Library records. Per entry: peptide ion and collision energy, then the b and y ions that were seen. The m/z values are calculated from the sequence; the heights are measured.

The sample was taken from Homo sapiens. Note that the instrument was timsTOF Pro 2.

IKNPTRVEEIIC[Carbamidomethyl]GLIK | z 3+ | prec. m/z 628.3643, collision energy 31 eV
356.229,0.47 [b3+]
430.302,0.36 [y4+]
590.333,0.31 [y5+]
665.382,1.00 [y11++]
764.432,0.55 [y13++]
812.448,0.44 [b14++]
816.501,0.19 [y7+]
821.453,0.60 [y14++]
885.501,0.60 [y15++]

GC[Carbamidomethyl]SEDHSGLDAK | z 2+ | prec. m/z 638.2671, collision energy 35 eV
305.091,0.37 [b3+]
590.314,0.72 [y6+]
686.220,0.63 [b6+]
727.373,0.39 [y7+]
842.400,0.34 [y8+]
971.443,1.00 [y9+]
1058.384,0.20 [b10+]
1058.475,0.66 [y10+]
1129.422,0.30 [b11+]

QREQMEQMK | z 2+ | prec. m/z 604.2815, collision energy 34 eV
542.268,0.85 [b4+]
673.309,0.79 [b5+]
802.351,1.00 [b6+]
923.396,0.50 [y7+]
930.410,0.99 [b7+]
1061.450,0.74 [b8+]

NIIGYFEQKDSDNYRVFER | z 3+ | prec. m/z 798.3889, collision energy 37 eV
492.257,0.58 [y7++]
561.303,0.53 [b5+]
593.286,0.81 [y9++]
650.799,1.00 [y10++]
778.876,0.80 [y12++]
843.398,0.22 [y13++]
916.932,0.73 [y14++]
1026.974,0.61 [y16++]
1083.516,0.83 [y17++]
1140.058,0.64 [y18++]

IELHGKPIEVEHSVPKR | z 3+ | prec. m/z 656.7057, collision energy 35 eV
362.217,0.91 [y6++]
400.267,0.62 [y3+]
493.277,0.45 [b4+]
499.335,0.57 [y4+]
550.298,0.54 [b5+]
586.367,0.41 [y5+]
645.862,1.00 [y11++]
709.909,0.56 [y12++]
723.426,0.39 [y6+]
738.420,0.43 [y13++]
775.446,0.91 [b7+]
852.469,0.19 [y7+]
863.492,0.28 [y15++]
897.499,0.76 [b16++]
951.537,0.56 [y8+]
1017.573,0.65 [b9+]
1245.684,0.40 [b11+]
1568.843,0.39 [b14+]

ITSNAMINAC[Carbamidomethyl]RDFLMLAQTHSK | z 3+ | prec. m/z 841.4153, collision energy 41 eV
215.139,0.44 [b2+]
302.171,0.86 [b3+]
458.239,0.37 [y8++]
472.251,0.31 [y4+]
487.251,0.42 [b5+]
600.310,0.51 [y5+]
618.292,0.54 [b6+]
671.347,0.89 [y6+]
674.311,0.90 [b12++]
747.845,0.73 [b13++]
784.431,1.00 [y7+]
803.895,0.56 [y13++]
804.387,0.46 [b14++]
839.414,0.55 [y14++]
845.419,0.07 [b8+]
896.435,0.58 [y15++]
915.472,0.89 [y8+]
916.456,0.61 [b9+]
952.977,0.54 [y16++]
1018.497,0.55 [y17++]
1028.556,0.19 [y9+]
1054.016,0.54 [y18++]
1111.037,0.50 [y19++]
1154.553,0.99 [y20++]
1175.624,0.56 [y10+]
1188.567,0.57 [b21++]
1205.077,0.55 [y21++]
1290.651,0.31 [y11+]

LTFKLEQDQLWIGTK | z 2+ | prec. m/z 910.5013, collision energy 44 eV
305.182,0.26 [y3+]
362.207,0.41 [b3+]
418.266,1.00 [y4+]
603.386,0.38 [b5+]
604.345,0.40 [y5+]
732.429,0.34 [b6+]
845.488,0.41 [y7+]
860.488,0.30 [b7+]
960.515,0.47 [y8+]
1088.573,0.44 [y9+]
1216.657,0.30 [b10+]
1217.616,0.51 [y10+]
1330.700,0.19 [y11+]
1458.795,0.33 [y12+]
1515.821,0.05 [b12+]